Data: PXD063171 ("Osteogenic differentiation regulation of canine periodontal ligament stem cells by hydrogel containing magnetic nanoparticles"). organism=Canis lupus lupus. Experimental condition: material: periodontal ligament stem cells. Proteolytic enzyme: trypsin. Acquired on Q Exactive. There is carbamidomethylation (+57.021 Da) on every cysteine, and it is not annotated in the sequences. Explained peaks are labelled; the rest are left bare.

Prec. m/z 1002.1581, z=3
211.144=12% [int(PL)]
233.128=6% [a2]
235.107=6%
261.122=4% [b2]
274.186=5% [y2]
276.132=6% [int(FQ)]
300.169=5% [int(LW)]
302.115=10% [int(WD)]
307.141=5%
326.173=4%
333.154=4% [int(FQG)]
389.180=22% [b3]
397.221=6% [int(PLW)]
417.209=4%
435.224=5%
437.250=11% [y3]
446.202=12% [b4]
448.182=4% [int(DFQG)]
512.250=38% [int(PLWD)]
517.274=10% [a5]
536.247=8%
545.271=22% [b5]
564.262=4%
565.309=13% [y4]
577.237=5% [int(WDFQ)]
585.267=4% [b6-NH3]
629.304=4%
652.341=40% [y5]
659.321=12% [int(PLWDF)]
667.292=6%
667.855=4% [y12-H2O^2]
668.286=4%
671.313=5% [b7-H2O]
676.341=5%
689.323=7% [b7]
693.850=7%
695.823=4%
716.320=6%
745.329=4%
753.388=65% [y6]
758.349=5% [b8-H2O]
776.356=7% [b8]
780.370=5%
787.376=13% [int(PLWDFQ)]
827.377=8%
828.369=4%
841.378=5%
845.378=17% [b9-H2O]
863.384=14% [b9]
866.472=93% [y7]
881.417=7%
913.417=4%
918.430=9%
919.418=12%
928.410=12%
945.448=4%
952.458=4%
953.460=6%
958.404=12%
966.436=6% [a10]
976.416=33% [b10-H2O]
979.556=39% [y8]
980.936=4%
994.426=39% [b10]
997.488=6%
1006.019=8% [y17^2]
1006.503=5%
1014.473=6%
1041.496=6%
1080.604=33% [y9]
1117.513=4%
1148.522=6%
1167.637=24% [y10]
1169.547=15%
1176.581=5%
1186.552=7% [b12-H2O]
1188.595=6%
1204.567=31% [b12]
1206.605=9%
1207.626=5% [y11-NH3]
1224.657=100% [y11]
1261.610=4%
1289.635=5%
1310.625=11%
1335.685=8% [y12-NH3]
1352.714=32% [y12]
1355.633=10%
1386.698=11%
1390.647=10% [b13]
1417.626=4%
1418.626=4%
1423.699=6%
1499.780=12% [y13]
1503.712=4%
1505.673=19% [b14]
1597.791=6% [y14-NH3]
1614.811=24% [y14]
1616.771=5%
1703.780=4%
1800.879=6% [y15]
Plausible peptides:
  PYQGVGSSSMPLWDFQGSTILTSQYVR: 0.99
Molecular formula: C135H202N34O42S
Precursor mass error: +2.9 ppm
Explained intensity: 75%
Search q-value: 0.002
Taxon: Canis lupus
Measured neutral mass: 3003.452 Da
Order taken from the database: P1-Y2, G6-S7, P11-L12, V26-R27